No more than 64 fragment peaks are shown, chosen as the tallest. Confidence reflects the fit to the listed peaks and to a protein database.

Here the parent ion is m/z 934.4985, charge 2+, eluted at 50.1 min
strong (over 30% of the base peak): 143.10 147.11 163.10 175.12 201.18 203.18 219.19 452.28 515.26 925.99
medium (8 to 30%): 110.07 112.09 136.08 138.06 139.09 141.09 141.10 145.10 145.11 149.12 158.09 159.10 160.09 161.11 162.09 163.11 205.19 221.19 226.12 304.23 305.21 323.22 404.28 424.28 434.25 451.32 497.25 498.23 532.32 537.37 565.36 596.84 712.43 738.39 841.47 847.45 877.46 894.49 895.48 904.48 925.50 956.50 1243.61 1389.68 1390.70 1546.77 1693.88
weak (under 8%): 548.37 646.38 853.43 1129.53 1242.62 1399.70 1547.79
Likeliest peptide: (itraq8)-FIFEDQIRPQDR
Confidence: near certain, 99%
PTMs: an iTRAQ 8-plex tag on the N-terminus | Formula: C77[13C]7H130N23[15N]O24 | Calculated monoisotopic mass: 1866.9895 Da | Cleavages seen: 7 of 11 | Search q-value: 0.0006 | Order taken from the database: Q6-R8, P9-D11
Annotated peaks:
- y1, 175.12
- y4, 515.26
- b1, 452.28
- b2, 565.36
- b3, 712.43
- b4, 841.47
- b5, 956.50
- b11, 1693.88
- b11(2+), 847.45
- y1-NH3, 158.09
- y4-H2O, 497.25
- y4-NH3, 498.23
- y7-H2O, 894.49
- y7-NH3, 895.48
- y11-NH3, 1399.70
- a1, 424.28
- a2, 537.37
- parent-H2O(2+), 925.50
- parent-NH3(2+), 925.99
- imm(R-NH3), 112.09

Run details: organism=Homo sapiens. Sample conditions: material: uterosacral ligament connective tissue. Proteins were proteolysed with trypsin. Note that the instrument was Q Exactive.